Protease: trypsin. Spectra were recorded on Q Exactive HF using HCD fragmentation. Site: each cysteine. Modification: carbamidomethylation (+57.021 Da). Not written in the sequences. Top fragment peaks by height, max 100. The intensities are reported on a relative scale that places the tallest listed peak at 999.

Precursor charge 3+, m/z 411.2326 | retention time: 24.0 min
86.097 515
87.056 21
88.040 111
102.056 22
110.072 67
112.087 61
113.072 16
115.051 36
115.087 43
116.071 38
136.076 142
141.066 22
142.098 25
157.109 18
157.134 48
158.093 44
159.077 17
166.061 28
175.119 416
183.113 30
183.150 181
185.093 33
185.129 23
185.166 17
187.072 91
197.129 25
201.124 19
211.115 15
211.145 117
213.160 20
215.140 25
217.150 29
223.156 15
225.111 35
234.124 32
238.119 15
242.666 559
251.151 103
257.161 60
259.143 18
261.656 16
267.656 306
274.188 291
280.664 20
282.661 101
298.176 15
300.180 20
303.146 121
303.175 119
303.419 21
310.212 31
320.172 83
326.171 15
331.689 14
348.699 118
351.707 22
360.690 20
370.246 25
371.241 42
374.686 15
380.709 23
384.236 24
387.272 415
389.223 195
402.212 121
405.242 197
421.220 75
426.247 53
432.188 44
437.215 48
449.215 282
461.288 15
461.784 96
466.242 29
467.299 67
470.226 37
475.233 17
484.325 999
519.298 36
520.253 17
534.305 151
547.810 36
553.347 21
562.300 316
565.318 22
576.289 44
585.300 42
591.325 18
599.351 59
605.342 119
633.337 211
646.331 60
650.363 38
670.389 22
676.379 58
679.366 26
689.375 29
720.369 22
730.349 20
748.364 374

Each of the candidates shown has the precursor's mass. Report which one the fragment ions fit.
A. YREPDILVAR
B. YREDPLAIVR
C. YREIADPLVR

It is C, YREIADPLVR.

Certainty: firm
Fragment ions:
  86.097 Imm-L/I
  88.040 Imm-D
  102.056 Imm-E
  112.087 Imm-R-NH3
  136.076 Imm-Y
  157.109 y1-H2O
  157.134 internal IA-CO
  158.093 y1-NH3
  159.077 internal AD-CO
  175.119 y1
  183.150 internal PL-CO
  185.129 internal IA
  185.166 internal LV-CO
  187.072 internal AD
  211.145 internal PL
  213.160 internal LV
  225.111 b3++
  242.666 y4++
  257.161 y2-NH3
  274.188 y2
  300.180 y5++
  303.146 b2-NH3
  310.212 internal PLV
  320.172 b2
  326.171 internal DPL
  370.246 y3-NH3
  374.686 b6++
  387.272 y3
  421.220 a3
  432.188 b3-NH3
  449.215 b3
  467.299 y4-NH3
  484.325 y4
  534.305 a4
  562.300 b4
  599.351 y5
  605.342 a5
  633.337 b5
  670.389 y6
  720.369 a6
  730.349 b6-H2O
  748.364 b6